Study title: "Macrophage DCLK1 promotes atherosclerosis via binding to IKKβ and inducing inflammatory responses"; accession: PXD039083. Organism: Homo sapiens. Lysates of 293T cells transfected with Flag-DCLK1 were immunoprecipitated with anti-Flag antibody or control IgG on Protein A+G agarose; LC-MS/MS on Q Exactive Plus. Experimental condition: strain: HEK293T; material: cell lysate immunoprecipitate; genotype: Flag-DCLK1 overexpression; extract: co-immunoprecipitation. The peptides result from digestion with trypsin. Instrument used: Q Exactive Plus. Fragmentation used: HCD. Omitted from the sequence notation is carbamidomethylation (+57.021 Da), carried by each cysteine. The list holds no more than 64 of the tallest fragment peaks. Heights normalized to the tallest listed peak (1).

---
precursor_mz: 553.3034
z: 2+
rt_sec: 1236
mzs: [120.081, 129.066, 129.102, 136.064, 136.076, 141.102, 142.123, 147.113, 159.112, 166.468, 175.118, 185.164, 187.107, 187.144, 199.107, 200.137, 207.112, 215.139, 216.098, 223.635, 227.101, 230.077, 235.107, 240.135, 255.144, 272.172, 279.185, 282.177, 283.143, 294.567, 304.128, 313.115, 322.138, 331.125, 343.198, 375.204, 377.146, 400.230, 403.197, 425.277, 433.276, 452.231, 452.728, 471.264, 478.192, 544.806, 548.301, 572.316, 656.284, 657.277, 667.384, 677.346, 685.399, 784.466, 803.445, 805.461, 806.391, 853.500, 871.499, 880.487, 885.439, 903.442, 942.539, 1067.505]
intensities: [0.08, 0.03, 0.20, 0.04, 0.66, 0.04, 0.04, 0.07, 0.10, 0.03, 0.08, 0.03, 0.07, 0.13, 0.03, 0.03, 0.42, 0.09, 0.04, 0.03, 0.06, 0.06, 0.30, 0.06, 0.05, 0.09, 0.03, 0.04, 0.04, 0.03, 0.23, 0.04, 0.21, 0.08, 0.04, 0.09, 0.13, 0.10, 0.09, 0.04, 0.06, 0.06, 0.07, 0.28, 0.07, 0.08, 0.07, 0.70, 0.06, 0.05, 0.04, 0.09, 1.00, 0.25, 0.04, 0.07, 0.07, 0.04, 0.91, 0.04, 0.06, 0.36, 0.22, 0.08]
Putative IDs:
1) YASVLTAQPR, probability 99%
Modifications: none | Calculated mass: 1104.5928 Da | Share of listed intensity explained: 68% | Bond coverage: 9 of 9 | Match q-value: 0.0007 | Protein match: Elongation factor 2 (EEF2, P13639) | Position in protein: 730-739 | Organism: Homo sapiens | Neutral mass: 1104.592 Da | Order not shown by the fragments: none
Ion assignments: Y immonium 136.076, int(SV-CO) 159.112, y1+ 175.118, int(SV) 187.107, int(LT-CO) 187.144, a2+ 207.112, int(LT) 215.139, b2+ 235.107, y2-NH3+ 255.144, y2+ 272.172, b3-H2O+ 304.128, b3+ 322.138, y3+ 400.230, b4-H2O+ 403.197, y4+ 471.264, y5+ 572.316, y6-H2O+ 667.384, y6+ 685.399, y7+ 784.466, y8+ 871.499, y9+ 942.539